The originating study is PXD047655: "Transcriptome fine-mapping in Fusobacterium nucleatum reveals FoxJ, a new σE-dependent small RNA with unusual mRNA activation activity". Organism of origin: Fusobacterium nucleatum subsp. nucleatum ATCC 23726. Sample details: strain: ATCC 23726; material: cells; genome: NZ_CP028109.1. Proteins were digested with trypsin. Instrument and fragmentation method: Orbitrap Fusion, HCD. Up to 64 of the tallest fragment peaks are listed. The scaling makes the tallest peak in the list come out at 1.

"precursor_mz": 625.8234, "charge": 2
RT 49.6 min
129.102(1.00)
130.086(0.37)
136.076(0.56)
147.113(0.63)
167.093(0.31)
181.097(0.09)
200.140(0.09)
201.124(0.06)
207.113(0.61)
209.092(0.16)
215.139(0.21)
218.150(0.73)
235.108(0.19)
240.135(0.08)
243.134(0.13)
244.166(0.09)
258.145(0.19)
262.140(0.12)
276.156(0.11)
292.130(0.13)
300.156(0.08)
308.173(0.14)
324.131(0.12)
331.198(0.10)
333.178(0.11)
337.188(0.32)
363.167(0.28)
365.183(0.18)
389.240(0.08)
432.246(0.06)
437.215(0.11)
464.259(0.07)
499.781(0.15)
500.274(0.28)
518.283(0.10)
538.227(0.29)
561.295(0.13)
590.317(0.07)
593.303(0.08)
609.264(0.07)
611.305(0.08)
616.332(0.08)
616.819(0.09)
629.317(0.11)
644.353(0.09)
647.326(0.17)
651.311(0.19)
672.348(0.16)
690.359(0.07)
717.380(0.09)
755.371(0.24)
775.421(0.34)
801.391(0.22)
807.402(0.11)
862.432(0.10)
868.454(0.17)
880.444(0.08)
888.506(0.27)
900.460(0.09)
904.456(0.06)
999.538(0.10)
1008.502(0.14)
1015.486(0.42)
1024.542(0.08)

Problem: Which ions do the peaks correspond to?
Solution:
| m/z | ion |
|---|---|
| 147.113 | y1 +K |
| 218.150 | y2 +A |
| 333.178 | y3 +D |
| 432.246 | y4 +V |
| 561.295 | y5 +E |
| 755.371 | y6 +H(cam) |
| 868.454 | y7 +L |
| 1024.542 | y9 +GV |
| 690.359 | b6 |
| 129.102 | y1-H2O |
| 130.086 | y1-NH3 |
| 200.140 | y2-H2O |
| 201.124 | y2-NH3 |
| 209.092 | b2-H2O |
| 365.183 | b4-H2O |
| 672.348 | b6-H2O |
| 801.391 | b7-H2O |
| 900.460 | b8-H2O |
| 1015.486 | b9-H2O |
| 616.819 | prec-H2O^2+ |
| 437.215 | int. LH(cam)E |
| 538.227 | int. H(cam)EVD |

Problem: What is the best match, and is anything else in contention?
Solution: EPGVLH(cam)EVDAK (prob. 0.90)

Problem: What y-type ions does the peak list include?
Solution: y1, y2, y3, y4, y5, y6, y7 and y9.

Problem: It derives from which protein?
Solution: Electron transfer flavoprotein domain protein (etfB, D5RDU8), residues 236 to 246.

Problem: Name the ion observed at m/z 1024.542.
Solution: The m/z 1024.542 peak is y9, meaning the last 9 residues (GVLHEVDAK), charge 1+.